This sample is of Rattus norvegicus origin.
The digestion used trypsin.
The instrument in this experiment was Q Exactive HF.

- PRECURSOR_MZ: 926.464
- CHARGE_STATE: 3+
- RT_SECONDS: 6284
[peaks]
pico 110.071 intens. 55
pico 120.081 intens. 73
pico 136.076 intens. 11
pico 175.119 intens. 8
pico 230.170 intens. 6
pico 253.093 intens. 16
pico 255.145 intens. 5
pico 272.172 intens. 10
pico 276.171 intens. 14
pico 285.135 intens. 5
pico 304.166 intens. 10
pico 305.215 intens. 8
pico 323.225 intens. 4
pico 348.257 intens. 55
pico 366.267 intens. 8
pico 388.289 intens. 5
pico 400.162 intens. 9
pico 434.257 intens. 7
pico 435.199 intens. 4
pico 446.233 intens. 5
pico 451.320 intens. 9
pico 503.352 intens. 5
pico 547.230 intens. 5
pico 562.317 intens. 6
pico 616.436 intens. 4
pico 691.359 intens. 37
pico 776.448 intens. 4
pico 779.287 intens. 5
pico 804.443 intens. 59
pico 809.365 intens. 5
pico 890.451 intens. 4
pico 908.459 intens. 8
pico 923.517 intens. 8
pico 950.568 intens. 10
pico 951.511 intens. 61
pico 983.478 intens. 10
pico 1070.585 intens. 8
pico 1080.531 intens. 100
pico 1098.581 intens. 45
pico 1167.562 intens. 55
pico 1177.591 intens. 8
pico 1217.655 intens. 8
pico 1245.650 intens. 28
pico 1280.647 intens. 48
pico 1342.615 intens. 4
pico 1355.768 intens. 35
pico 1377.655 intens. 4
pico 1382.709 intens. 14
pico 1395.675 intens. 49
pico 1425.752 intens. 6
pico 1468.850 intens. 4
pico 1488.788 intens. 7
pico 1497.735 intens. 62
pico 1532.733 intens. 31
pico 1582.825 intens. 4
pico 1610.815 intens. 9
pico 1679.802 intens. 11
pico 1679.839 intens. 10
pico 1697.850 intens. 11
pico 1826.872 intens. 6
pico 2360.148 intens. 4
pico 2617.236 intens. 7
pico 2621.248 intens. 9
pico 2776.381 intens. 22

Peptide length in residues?
Residue count: 20.

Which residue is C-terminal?
Arginine [R].

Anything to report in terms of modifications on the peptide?
Yes. Present: a TMTpro tag on the N-terminus and carbamidomethylation on C15.

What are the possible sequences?
(+304.21)-EQELFFFHDLSPGSC(+57.02)FFLPR
Match confidence: 99%

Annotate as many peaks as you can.
175.119,y1 +R
272.172,y2 +P
983.478,y8
1080.531,y9 +P
1167.562,y10 +S
1280.647,y11 +L
1395.675,y12 +D
1532.733,y13 +H
1679.802,y14 +F
1826.872,y15 +F
434.257,b1 +(+304.21)-E
562.317,b2 +Q
691.359,b3 +E
804.443,b4 +L
951.511,b5 +F
1098.581,b6 +F
1245.650,b7 +F
1382.709,b8 +H
1497.735,b9 +D
1610.815,b10 +L
1697.850,b11 +S
255.145,y2-NH3
1377.655,y12-H2O
1679.839,b11-H2O
776.448,a4
923.517,a5
1070.585,a6
1217.655,a7
1582.825,a10
253.093,internal HD
285.135,internal FH
400.162,internal FHD
547.230,internal FFHD
110.071,Imm-H
120.081,Imm-F
305.215,whole tag

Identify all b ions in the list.
b1, b2, b3, b4, b5, b6, b7, b8, b9, b10 and b11.

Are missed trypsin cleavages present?
No site was missed.